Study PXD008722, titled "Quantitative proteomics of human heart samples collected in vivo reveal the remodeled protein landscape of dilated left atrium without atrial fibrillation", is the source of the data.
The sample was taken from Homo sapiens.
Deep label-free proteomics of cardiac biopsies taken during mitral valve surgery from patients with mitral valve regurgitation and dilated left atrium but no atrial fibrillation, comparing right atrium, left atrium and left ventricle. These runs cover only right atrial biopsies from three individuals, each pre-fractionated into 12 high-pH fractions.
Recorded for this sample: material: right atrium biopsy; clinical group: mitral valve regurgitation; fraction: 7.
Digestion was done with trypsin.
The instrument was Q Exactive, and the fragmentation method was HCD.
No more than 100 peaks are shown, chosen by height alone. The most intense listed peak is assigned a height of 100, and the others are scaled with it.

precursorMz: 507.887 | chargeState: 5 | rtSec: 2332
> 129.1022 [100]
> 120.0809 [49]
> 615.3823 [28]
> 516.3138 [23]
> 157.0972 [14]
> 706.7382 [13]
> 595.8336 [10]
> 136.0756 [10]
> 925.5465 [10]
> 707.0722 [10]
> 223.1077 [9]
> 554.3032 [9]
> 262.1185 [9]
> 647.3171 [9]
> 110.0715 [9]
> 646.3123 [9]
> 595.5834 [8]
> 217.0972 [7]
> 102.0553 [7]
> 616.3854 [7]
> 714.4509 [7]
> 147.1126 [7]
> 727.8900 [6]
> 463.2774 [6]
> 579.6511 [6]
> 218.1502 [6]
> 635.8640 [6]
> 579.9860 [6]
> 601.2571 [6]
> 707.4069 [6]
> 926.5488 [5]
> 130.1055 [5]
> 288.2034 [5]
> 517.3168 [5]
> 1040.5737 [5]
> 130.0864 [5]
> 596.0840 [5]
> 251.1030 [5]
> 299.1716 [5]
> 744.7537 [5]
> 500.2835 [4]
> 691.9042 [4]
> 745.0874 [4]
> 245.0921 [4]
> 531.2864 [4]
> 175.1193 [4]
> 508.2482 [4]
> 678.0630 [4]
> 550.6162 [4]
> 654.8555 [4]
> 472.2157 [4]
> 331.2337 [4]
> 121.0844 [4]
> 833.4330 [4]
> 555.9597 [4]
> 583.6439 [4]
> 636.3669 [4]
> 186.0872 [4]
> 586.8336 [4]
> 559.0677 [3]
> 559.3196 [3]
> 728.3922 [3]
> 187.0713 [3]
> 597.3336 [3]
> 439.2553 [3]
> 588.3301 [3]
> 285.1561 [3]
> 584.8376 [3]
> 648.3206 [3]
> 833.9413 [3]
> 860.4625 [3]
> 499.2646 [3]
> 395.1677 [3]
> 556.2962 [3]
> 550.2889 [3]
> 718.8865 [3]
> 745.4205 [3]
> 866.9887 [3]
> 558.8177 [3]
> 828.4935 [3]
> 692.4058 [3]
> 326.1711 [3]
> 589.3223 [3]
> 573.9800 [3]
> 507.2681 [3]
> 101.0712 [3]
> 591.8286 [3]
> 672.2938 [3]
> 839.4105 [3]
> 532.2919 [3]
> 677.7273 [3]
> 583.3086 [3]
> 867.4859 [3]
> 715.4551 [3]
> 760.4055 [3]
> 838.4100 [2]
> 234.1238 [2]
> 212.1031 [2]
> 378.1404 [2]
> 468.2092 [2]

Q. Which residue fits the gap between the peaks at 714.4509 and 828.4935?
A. Gap 114.0426: asparagine (N), residue mass 114.0429.

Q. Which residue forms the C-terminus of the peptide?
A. Lysine, symbol K.

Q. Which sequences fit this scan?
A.
1) GVFNSGLKGGVHLTKDPNVVGQLAK (prob. 99%)

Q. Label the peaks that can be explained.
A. imm(Q) = 101.0712 | imm(H) = 110.0715 | imm(F) = 120.0809 | imm(F)+i = 121.0844 | a(2) = 129.1022 | y(1)-NH3 = 130.0864 | a(2)+i = 130.1055 | y(1) = 147.1126 | b(2) = 157.0972 | GQ internal = 186.0872 | PN internal = 212.1031 | y(2) = 218.1502 | FN-CO internal = 234.1238 | FN internal = 262.1185 | VGQ internal = 285.1561 | GQL internal = 299.1716 | y(3) = 331.2337 | y(9)(2+) = 463.2774 | y(5) = 516.3138 | y(5)+i = 517.3168 | y(16)(3+) = 559.3196 | y(11)(2+) = 584.8376 | y(6) = 615.3823 | y(6)+i = 616.3854 | y(20)(3+) = 677.7273 | y(20)(3+)+i = 678.0630 | y(13)(2+) = 691.9042 | y(13)(2+)+i = 692.4058 | y(21)(3+) = 706.7382 | y(21)(3+)+i = 707.0722 | y(21)(3+)+2i = 707.4069 | y(7) = 714.4509 | y(7)+i = 715.4551 | y(22)(3+) = 744.7537 | y(22)(3+)+i = 745.0874 | y(22)(3+)+2i = 745.4205 | y(8) = 828.4935 | b(9) = 860.4625 | y(17)(2+) = 866.9887 | y(17)(2+)+i = 867.4859 | y(9) = 925.5465 | y(9)+i = 926.5488 | y(10) = 1040.5737

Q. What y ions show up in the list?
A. y1, y2, y3, y5, y6, y7, y8, y9, y10, y11, y13, y16, y17, y20, y21 and y22.